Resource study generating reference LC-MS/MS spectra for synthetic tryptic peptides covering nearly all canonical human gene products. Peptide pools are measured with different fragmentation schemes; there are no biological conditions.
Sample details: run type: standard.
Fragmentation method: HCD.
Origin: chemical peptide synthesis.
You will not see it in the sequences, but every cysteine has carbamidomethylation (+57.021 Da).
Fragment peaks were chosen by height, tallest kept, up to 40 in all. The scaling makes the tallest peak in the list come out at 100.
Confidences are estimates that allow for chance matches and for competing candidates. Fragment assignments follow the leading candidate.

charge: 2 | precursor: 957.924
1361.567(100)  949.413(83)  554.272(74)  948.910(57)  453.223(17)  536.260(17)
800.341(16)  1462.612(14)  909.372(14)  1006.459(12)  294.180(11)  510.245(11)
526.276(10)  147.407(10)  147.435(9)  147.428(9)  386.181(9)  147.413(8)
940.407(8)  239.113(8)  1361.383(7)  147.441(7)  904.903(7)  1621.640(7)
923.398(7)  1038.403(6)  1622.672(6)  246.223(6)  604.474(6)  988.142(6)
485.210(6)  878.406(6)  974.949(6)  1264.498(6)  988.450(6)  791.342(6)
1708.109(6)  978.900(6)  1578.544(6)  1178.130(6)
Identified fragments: 294.180 is y2 +FK | 909.372 is y7 | 1038.403 is y8 +E | 1264.498 is y10 +PE | 1361.567 is y11 +P | 1462.612 is y12 +T | 800.341 is y13++ +H | 453.223 is b4 | 554.272 is b5 +T | 1006.459 is b9 | 1621.640 is b14 | 791.342 is y13-H2O++ | 536.260 is b5-H2O | 988.450 is b9-H2O | 526.276 is a5 | 948.910 is p-H2O++ | 949.413 is p-NH3++ | 239.113 is int. HT | 386.181 is int. FHT
Candidate: APFHTPPEEPNECDFK
Confidence in the match: 90%
Modifications: only the fixed ones; Chemical formula: C85H119N21O28S; Intensity explained: 76%; Cleavages seen: 7 of 15